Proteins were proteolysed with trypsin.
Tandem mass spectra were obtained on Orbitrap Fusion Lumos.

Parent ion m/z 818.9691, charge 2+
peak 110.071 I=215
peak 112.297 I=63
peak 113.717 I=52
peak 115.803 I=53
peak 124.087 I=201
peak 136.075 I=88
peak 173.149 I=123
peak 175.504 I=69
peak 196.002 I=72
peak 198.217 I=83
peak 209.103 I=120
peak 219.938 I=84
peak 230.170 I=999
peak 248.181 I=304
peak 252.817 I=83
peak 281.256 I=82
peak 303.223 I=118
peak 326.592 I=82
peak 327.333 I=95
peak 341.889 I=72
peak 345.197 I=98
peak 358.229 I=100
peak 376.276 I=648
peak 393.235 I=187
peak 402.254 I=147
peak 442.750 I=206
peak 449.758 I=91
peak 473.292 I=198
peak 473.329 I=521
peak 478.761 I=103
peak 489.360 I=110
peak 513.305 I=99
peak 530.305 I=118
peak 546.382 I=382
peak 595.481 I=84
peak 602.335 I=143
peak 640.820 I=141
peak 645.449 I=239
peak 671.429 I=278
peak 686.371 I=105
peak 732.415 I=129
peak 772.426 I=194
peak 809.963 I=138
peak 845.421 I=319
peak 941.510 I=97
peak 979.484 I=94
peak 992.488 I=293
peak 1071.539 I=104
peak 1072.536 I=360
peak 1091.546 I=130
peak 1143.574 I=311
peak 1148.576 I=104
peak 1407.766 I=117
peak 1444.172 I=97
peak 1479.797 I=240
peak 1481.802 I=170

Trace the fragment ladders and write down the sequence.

Charge 2+ and m/z 818.9691 put the neutral mass of the precursor at 1635.924 Da.

From a start of water plus a proton (19.018), the y ions read from the C-terminal end:
y1 376.276: +357.258 = K(+229.16)
y2 489.360: +113.084 = L/I
y3 546.382: +57.022 = G
y4 645.449: +99.067 = V
Going from the last y ion to the whole peptide (MH+): 991.48 = unidentified residues

b series read N-terminus first; origin at a proton (1.007):
b2 402.254: +401.247 = possibly A + T, after taking off the terminal +229.16
b3 473.292: +71.038 = A
b4 602.335: +129.043 = E
b6 845.421: +243.086 = possibly D + Q, or E + N, or G + W
b7 992.488: +147.067 = F
b? 1148.576: +156.088 = possibly R, or G + V
From the last b ion to the whole peptide (MH+, less water): 470.34 = possibly K(+229.16) + L/I

Putting the steps together: {401.247}AE{243.086}FVGLK[TMT6plex]. This is not a full sequence. Leu and Ile weigh the same, so both are written L.

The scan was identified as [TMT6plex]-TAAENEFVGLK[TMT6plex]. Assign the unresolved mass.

[TMT6plex]-TA weighs 401.248, for the gap of 401.247.
NE weighs 243.086, for the gap of 243.086.
Total: 1635.924 Da calculated, 1635.924 Da from the precursor.

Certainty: very high
Matched peaks: {"intact tag": 230.17, "y1": 376.28, "y3": 546.38, "b6": 845.42, "b7": 992.49, "y4": 645.45, "b3": 473.29, "b2": 402.25, "b4": 602.34, "prec-H2O++": 809.96, "a1": 303.22, "y2": 489.36, "b9": 1148.58}